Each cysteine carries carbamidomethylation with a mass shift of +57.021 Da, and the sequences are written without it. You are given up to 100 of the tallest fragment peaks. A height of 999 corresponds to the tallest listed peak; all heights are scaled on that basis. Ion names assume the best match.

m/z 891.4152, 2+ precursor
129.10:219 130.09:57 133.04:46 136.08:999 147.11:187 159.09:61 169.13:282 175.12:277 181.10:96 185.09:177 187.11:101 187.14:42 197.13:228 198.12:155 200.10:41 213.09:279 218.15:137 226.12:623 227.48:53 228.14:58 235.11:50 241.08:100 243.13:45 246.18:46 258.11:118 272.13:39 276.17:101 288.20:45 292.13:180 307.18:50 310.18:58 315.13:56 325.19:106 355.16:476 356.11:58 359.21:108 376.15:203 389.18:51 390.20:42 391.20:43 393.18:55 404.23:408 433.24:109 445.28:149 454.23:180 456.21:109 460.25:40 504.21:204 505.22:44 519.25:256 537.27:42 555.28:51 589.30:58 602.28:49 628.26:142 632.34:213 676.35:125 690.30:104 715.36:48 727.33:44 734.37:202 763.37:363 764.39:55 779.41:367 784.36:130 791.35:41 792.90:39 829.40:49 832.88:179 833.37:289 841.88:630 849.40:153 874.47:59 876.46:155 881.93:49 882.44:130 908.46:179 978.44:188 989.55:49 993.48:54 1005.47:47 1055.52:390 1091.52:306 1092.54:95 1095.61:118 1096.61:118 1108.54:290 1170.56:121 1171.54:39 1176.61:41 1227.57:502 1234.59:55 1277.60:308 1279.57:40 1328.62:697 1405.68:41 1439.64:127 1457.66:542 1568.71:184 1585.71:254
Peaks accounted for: 169.13 -> a2, 175.12 -> y1, 197.13 -> b2, 198.12 -> PQ-CO internal, 226.12 -> PQ internal, 258.11 -> QE internal, 276.17 -> y2, 307.18 -> b3-H2O, 325.19 -> b3, 355.16 -> PQE internal, 404.23 -> y3, 454.23 -> b4, 456.21 -> PQET internal, 519.25 -> y4, 537.27 -> b5-H2O, 555.28 -> b5, 628.26 -> PQETGD internal, 632.34 -> y5, 727.33 -> b7, 779.41 -> y6, 784.36 -> y13-H2O 2+, 832.88 -> y14-H2O 2+, 833.37 -> y14-NH3 2+, 841.88 -> y14 2+, 1055.52 -> y8, 1170.56 -> y9, 1227.57 -> y10, 1328.62 -> y11, 1439.64 -> y12-H2O, 1457.66 -> y12, 1585.71 -> y13
What it could be:
  VPQETGDFEFLDQTR	90%
Modified residues: none
Molecular formula: C78H116N20O28
Calculated mass: 1780.8268 Da
Explained intensity: 50%
Bond coverage: 13 of 14
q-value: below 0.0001
Taxon: Myxococcus xanthus
Observed mass: 1780.816 Da
Residues whose order the peaks leave open: F8-E9
Probably mixed in: DPYQWLEDSSDAQVK [z=2] - 147.11 -> y1, 213.09 -> b2, 246.18 -> y2, 376.15 -> b3, 445.28 -> y4, 504.21 -> b4, 734.37 -> y7, 978.44 -> y9, 1091.52 -> y10, 1277.60 -> y11

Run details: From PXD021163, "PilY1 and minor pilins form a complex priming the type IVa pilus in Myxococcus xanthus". organism=Myxococcus xanthus DK 1622. Recorded for this sample: strain: DK1622 derivative. The protease used was trypsin. Acquired on Q Exactive.